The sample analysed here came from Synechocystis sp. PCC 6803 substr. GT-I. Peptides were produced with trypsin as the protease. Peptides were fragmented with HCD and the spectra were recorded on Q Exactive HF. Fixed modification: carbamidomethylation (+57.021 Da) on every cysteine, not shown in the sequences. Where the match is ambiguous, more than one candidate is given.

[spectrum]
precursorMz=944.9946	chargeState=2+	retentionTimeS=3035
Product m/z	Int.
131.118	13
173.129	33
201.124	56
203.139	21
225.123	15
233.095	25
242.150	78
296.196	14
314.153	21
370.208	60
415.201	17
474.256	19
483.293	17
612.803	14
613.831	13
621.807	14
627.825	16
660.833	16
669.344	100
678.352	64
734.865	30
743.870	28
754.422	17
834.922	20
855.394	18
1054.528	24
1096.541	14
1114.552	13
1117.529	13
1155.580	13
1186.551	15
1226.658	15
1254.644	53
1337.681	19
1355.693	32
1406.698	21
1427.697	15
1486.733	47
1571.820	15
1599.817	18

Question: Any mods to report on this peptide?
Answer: Yes, the following: deamidation on N5.

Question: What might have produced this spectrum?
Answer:
#1 LQQIN[+0.9840]RQGDTVTMISLA: probable

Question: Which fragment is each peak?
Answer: internal-TV-CO at 173.13, internal-TV at 201.12, y2+ at 203.14, b2-NH3+ at 225.12, internal-TM at 233.10, b2+ at 242.15, b3+ at 370.21, b4+ at 483.29, b11++ at 627.83, b12-H2O++ at 669.34, b12++ at 678.35, b13-H2O++ at 734.87, b13++ at 743.87, b6+ at 754.42, b15-H2O++ at 834.92, b9+ at 1054.53, b10+ at 1155.58, b11+ at 1254.64, b12-H2O+ at 1337.68, b12+ at 1355.69, y13+ at 1406.70, b13+ at 1486.73, a14+ at 1571.82, b14+ at 1599.82

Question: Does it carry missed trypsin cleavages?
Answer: Yes, 1: after R6.